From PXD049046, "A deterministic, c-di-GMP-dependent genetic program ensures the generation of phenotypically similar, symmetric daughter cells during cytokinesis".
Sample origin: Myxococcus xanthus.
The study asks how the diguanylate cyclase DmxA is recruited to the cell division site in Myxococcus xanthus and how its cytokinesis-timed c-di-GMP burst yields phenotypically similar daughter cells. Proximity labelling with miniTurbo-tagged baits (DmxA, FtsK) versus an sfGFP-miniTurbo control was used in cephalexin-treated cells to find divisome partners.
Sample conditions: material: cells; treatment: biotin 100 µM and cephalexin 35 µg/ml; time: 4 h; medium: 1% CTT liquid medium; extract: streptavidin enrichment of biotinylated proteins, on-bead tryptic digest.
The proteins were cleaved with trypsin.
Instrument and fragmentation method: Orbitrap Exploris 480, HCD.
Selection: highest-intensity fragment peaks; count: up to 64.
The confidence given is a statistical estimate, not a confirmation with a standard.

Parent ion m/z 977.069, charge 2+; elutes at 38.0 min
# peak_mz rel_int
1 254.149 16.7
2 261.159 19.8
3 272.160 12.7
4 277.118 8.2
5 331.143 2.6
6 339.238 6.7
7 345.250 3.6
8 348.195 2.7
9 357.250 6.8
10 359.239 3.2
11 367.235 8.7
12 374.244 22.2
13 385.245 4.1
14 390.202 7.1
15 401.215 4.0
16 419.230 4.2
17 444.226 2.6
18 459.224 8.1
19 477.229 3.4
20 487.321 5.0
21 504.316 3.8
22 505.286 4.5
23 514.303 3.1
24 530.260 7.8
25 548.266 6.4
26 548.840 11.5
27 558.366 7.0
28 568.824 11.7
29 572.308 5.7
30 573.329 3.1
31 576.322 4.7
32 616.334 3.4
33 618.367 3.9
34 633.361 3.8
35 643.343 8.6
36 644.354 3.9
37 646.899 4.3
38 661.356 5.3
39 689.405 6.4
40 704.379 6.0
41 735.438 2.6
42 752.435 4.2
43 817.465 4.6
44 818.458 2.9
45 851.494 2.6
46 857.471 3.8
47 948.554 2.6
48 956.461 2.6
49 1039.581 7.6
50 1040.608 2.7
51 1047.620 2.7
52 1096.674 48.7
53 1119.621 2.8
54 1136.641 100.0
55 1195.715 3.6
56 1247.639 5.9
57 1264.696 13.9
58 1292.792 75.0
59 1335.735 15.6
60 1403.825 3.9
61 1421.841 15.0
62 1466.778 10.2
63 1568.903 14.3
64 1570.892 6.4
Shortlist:
1. LASIFEPVPQTLVNVVVK - fairly high, 90%
PTMs: none
Chemical formula: C92H153N21O25
Calculated monoisotopic mass: 1952.1346 Da
Protein's organism: Myxococcus xanthus
Neutral mass: 1952.123 Da
Termini: one end was not made by the enzyme
Peaks accounted for: 254.149 -> b3-H2O | 272.160 -> b3 | 345.250 -> y3 | 357.250 -> a4 | 367.235 -> b4-H2O | 385.245 -> b4 | 390.202 -> internal IFE | 419.230 -> internal ASIF | 514.303 -> b5-H2O | 548.840 -> y10²⁺ | 558.366 -> y5 | 633.361 -> a6 | 643.343 -> b6-H2O | 646.899 -> y12²⁺ | 661.356 -> b6 | 857.471 -> b8 | 1096.674 -> y10 | 1292.792 -> y12 | 1403.825 -> y13-H2O | 1421.841 -> y13 | 1568.903 -> y14